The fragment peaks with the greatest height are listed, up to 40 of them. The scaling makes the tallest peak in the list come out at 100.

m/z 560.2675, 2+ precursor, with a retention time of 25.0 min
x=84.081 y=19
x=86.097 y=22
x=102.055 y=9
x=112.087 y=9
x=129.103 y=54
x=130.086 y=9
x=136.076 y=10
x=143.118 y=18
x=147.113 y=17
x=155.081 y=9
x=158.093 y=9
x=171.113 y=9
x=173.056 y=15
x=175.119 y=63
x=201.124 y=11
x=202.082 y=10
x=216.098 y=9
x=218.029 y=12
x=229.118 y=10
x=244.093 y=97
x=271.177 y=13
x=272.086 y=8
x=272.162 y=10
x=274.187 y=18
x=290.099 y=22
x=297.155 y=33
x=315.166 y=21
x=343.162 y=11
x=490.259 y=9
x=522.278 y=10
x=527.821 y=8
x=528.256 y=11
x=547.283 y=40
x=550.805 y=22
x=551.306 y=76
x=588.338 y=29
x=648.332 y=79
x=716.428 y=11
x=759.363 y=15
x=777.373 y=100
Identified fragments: y1 at 175.119, y2 at 274.187, y4 at 490.259, y5 at 547.283, y6 at 648.332, y7 at 777.373, b2 at 173.056, b3 at 244.093, b4 at 343.162, y1-NH3 at 158.093, y7-H2O at 759.363, a3 at 216.098, a4 at 315.166, internal AV-CO at 143.118, internal AV at 171.113, internal VE-CO at 201.124, internal VE at 229.118, immonium E at 102.055, immonium R-NH3 at 112.087
Candidate peptides:
1. GDAVETGSEVR (99%)
Molecular formula: C44H74N14O20
Calculated mass: 1118.5204 Da
Precursor mass error: +0.1 ppm
Explained intensity: 57%
Source protein: A-kinase anchoring protein 17A (Akap17a, A0AAA9WW07)
Species: Mus musculus
Precursor neutral mass: 1118.520 Da

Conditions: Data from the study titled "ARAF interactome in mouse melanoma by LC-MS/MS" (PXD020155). The sample was sourced from Mus musculus. Sample conditions: strain: NRAS-mutated mouse melanoma cells; material: cultured melanoma cells; medium: HAM F-12 with 10% fetal bovine serum; extract: anti-ARAF immunoprecipitation, on-bead tryptic digest. Cleavage enzyme: trypsin. Tandem mass spectra were obtained on Q Exactive HF-X by means of HCD fragmentation.